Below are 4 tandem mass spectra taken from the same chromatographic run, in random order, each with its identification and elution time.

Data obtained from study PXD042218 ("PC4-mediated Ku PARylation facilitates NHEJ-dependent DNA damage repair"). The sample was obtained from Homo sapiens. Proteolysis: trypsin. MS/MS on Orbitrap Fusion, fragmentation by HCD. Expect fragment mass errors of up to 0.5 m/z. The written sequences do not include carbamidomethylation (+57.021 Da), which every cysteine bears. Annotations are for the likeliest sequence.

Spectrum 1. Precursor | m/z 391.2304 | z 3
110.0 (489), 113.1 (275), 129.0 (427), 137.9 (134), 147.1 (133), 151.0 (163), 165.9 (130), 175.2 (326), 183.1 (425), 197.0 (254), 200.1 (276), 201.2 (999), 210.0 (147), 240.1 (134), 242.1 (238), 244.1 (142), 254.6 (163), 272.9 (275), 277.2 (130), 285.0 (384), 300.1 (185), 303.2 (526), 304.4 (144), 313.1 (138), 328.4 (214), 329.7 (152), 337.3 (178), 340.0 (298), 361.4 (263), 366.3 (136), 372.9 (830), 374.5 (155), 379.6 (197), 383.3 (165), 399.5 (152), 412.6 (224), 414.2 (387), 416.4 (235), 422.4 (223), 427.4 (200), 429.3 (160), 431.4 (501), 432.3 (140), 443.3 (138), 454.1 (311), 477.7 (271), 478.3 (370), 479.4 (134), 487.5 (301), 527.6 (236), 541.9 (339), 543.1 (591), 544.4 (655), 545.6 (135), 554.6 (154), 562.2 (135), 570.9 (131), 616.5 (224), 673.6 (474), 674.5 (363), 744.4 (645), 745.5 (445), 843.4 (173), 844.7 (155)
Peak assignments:
m/z 147.1: y1
m/z 303.2: y2
m/z 431.4: y3
m/z 544.4: y4
m/z 272.9: y4++
m/z 337.3: y5++
m/z 744.4: y6
m/z 372.9: y6++
m/z 422.4: y7++
m/z 200.1: b2
m/z 183.1: b2-NH3
m/z 432.3: y3 isotope
m/z 545.6: y4 isotope
Best match: AQEVAELKRK
Assignment confidence: 99%
Elution time: 11.1 minutes

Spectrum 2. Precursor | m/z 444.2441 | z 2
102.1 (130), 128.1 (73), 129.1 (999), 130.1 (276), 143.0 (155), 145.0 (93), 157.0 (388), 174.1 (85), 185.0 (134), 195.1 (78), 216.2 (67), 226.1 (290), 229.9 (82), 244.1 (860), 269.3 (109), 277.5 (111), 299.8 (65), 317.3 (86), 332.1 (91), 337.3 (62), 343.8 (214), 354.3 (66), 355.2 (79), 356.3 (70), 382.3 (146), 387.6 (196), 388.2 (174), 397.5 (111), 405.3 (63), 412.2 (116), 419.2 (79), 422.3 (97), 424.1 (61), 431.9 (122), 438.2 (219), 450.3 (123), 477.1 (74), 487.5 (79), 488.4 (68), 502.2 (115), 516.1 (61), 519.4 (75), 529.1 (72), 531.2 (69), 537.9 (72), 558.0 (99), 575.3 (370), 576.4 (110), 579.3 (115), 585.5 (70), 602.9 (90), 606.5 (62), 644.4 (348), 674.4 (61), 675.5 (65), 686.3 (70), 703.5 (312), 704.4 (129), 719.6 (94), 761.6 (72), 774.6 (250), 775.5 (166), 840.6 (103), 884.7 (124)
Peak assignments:
m/z 244.1: y2
m/z 575.3: y5
m/z 703.5: y6
m/z 774.6: y7
m/z 185.0: b2
m/z 644.4: b6
m/z 129.1: y1-H2O
m/z 355.2: y3-H2O
m/z 686.3: y6-NH3
m/z 382.3: b4-H2O
m/z 157.0: a2
m/z 576.4: y5 isotope
m/z 704.4: y6 isotope
Best match: LAKSDEPK
Assignment confidence: 98%
Elution time: 6.5 minutes

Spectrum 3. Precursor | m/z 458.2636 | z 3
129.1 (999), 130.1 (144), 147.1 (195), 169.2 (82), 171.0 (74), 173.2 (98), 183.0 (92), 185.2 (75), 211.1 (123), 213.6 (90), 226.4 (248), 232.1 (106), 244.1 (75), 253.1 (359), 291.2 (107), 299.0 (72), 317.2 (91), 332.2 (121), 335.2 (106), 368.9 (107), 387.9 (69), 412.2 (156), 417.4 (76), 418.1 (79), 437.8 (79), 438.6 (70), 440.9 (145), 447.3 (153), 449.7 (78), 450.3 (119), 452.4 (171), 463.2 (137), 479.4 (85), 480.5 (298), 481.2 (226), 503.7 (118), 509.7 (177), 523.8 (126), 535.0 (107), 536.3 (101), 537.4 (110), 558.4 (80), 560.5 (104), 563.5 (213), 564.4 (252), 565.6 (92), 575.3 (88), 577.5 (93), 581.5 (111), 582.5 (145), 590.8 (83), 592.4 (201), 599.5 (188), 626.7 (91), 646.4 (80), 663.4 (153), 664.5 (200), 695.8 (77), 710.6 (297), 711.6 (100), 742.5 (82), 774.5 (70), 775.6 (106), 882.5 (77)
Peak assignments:
m/z 147.1: y1
m/z 335.2: y3
m/z 592.4: y5
m/z 663.4: y6
m/z 332.2: y6++
m/z 480.5: b4
m/z 581.5: b5
m/z 710.6: b6
m/z 129.1: y1-H2O
m/z 317.2: y3-H2O
m/z 774.5: y7-H2O
m/z 387.9: y7-H2O++
m/z 253.1: b2-NH3
m/z 564.4: b5-NH3
m/z 563.5: b10++ or b5-H2O
m/z 565.6: b5-NH3 isotope
m/z 711.6: b6 isotope
Best match: IRPLTEAEKSTK
Assignment confidence: 99%
Elution time: 17.3 minutes

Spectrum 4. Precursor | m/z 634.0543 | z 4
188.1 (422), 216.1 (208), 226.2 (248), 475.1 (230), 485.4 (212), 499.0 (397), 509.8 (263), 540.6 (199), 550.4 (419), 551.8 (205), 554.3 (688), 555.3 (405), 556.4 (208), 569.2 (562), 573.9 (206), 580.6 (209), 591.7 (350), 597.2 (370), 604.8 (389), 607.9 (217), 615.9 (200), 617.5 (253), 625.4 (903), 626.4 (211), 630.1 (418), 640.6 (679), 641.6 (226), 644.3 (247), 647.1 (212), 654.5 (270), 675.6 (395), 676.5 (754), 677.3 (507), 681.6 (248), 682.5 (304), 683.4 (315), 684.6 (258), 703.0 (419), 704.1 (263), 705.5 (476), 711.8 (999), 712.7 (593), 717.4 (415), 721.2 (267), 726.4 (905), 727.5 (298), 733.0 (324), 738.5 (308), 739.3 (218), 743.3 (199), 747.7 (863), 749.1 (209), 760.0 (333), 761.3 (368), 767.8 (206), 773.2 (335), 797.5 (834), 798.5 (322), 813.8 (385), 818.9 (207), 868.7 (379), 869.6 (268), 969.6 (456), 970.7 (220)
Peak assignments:
m/z 554.3: y5
m/z 625.4: y6
m/z 726.4: y7
m/z 797.5: y8
m/z 868.7: y9
m/z 969.6: y10
m/z 485.4: y10++
m/z 813.8: y20++
m/z 216.1: b2
m/z 540.6: b12++
m/z 569.2: b13++
m/z 676.5: b16++
m/z 711.8: b17++
m/z 747.7: b18++
m/z 647.1: y15-H2O++
m/z 626.4: y6 isotope
m/z 727.5: y7 isotope
m/z 798.5: y8 isotope
m/z 869.6: y9 isotope
m/z 970.7: y10 isotope
Best match: NTPHRGSSAGGGGSGAAAATAATAGGQHR
Assignment confidence: 99%
Elution time: 14.7 minutes